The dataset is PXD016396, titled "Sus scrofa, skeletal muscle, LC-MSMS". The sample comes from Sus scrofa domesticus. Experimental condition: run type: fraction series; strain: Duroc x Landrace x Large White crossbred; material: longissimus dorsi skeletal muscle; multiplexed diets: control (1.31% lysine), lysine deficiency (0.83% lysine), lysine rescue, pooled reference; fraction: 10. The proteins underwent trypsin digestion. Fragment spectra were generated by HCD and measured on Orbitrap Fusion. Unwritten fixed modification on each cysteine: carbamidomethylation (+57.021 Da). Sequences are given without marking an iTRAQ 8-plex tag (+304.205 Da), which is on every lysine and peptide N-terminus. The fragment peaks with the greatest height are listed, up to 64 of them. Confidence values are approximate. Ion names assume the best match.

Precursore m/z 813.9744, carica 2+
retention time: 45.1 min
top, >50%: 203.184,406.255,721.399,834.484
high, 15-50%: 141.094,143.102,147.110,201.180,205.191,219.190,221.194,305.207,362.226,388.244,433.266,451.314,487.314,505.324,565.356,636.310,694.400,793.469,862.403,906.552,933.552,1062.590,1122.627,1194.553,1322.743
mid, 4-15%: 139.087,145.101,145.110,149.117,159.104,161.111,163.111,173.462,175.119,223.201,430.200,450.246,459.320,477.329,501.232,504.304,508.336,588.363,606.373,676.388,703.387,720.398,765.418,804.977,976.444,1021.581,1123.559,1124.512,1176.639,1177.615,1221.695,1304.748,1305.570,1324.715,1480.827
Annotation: 406.26: b1; 451.31: y1; 477.33: a2; 487.31: b2-H2O; 505.32: b2; 508.34: y2; 565.36: y3; 588.36: b3-H2O; 606.37: b3; 676.39: y4-H2O; 694.40: y4; 703.39: b4-H2O; 721.40: b4; 793.47: y5; 804.98: prec-H2O^2+; 834.48: b5; 906.55: y6; 933.55: b6; 1021.58: y7; 1062.59: b7; 1122.63: y8; 1176.64: b9; 1221.70: y9
ID: TVTDLVEGGK
Confidence: confident
Not ruled out: -
Elemental formula: C57[13C]14H123N17[15N]2O23
Calculated monoisotopic mass: 1625.9450 Da
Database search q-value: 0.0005
Precursor neutral mass: 1625.934 Da
Specificity: one end was not made by the enzyme
Order not fixed by the main ion series: none